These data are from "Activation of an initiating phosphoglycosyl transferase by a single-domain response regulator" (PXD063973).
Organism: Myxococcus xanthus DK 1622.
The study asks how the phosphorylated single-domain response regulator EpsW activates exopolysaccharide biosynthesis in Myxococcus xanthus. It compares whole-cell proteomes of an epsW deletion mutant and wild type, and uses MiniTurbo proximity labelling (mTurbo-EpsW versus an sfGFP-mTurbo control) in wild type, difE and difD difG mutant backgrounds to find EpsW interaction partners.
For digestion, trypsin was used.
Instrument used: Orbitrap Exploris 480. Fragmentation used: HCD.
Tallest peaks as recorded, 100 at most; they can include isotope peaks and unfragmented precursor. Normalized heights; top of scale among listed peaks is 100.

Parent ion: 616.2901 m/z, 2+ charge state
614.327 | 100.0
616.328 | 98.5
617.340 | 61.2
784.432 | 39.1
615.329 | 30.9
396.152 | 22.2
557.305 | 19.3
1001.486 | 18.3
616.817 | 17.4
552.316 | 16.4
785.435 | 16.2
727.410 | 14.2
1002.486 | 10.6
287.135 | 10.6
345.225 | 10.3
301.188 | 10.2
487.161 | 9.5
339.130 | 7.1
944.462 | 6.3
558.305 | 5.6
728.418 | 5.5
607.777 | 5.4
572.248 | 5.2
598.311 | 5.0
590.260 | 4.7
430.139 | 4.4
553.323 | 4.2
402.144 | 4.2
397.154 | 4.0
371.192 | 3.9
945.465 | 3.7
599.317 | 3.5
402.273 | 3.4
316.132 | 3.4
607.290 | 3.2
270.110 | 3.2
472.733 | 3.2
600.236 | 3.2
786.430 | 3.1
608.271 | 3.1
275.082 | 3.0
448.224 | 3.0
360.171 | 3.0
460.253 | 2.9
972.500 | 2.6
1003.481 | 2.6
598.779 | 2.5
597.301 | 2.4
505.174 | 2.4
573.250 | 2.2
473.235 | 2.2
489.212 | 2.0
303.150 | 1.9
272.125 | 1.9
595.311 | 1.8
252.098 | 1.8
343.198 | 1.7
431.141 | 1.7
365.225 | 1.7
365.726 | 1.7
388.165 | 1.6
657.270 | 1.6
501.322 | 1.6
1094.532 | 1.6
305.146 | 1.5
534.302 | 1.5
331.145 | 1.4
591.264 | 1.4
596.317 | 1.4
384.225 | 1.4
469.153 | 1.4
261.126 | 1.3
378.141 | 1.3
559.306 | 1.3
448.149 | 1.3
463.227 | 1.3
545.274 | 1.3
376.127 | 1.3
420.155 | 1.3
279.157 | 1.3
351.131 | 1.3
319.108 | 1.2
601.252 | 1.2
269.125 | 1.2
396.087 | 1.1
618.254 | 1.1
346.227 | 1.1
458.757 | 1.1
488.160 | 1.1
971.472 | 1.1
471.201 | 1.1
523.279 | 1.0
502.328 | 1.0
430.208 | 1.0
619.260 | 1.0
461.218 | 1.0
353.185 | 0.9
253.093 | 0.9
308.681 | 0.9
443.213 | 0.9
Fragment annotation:
b3-H2O: 270.11
int GC(+57.02)G: 275.08
int TGC(+57.02): 319.11
int C(+57.02)GI: 331.15
y3: 345.23
y3 13C: 346.23
int TGC(+57.02)G: 376.13
int GC(+57.02)GI: 388.17
a4: 420.16
b4-H2O: 430.14
b4-H2O 13C: 431.14
b4: 448.15
y4: 460.25
y9^2: 472.73
y9^2 13C: 473.24
b5-H2O: 487.16
b5-H2O 13C: 488.16
b5: 505.17
y5: 557.31
y5 13C: 558.31
y5 13C2: 559.31
a6: 590.26
a6 13C: 591.26
y6-NH3: 597.30
p-H2O^2: 607.29
p-NH3^2: 607.78
y6: 614.33
y6 13C: 615.33
b6: 618.25
b7-H2O: 657.27
y7: 727.41
y7 13C: 728.42
y8: 784.43
y8 13C: 785.44
y9: 944.46
y9 13C: 945.47
y10: 1001.49
y10 13C: 1002.49
y10 13C2: 1003.48
Proposed sequence: ETGC(+57.02)GIGPDVAR
Reliability: near certain, 99%
Monoisotopic mass: 1230.5663 Da | Error: -0.5 ppm | Bonds covered: 8 of 11 | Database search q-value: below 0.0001 | Observed mass: 1230.566 Da | Order taken from the database: E1-T2, V10-R12